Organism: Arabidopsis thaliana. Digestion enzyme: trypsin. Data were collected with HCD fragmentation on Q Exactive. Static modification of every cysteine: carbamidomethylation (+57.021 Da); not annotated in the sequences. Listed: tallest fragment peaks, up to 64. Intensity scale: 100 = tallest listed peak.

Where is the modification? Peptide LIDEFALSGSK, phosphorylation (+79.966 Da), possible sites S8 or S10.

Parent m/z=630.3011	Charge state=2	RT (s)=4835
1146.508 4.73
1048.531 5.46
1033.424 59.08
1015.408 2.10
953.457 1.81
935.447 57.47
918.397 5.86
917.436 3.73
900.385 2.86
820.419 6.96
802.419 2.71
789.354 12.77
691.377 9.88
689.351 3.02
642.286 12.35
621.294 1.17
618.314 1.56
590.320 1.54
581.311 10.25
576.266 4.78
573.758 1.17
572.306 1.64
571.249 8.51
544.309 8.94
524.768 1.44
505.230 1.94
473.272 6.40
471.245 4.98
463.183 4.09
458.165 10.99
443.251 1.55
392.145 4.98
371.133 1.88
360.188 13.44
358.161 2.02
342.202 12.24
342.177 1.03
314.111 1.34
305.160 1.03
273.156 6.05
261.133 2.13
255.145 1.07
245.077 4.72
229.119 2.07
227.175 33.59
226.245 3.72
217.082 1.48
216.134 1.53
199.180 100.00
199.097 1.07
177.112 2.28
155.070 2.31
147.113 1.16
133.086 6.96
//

With the modification at S10, the peptide reads LIDEFALSGS(ph)K. Modification at S10 explains y2 at 314.111 and y3 at 371.133; modification at S8 does not.

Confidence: 99%
Fragment ions:
| m/z | ion |
|---|---|
| 147.113 | y1 |
| 199.180 | a2 |
| 216.134 | y2-98 |
| 217.082 | int. DE-28 |
| 227.175 | b2 |
| 229.119 | int. ID |
| 245.077 | int. DE |
| 273.156 | y3-98 |
| 314.111 | y2 |
| 342.202 | b3 |
| 358.161 | int. IDE |
| 360.188 | y4-98 |
| 371.133 | y3 |
| 392.145 | int. DEF |
| 443.251 | a4 |
| 458.165 | y4 |
| 463.183 | int. DEFA |
| 471.245 | b4 |
| 473.272 | y5-98 |
| 505.230 | int. IDEF |
| 524.768 | y10-98^2 |
| 544.309 | y6-98 |
| 571.249 | y5 |
| 573.758 | y10^2 |
| 581.311 | precursor-98^2 |
| 590.320 | a5 |
| 618.314 | b5 |
| 621.294 | precursor-18^2 |
| 642.286 | y6 |
| 689.351 | b6 |
| 691.377 | y7-98 |
| 789.354 | y7 |
| 820.419 | y8-98 |
| 900.385 | y8-18 |
| 918.397 | y8 |
| 935.447 | y9-98 |
| 1015.408 | y9-18 |
| 1033.424 | y9 |
| 1048.531 | y10-98 |
| 1146.508 | y10 |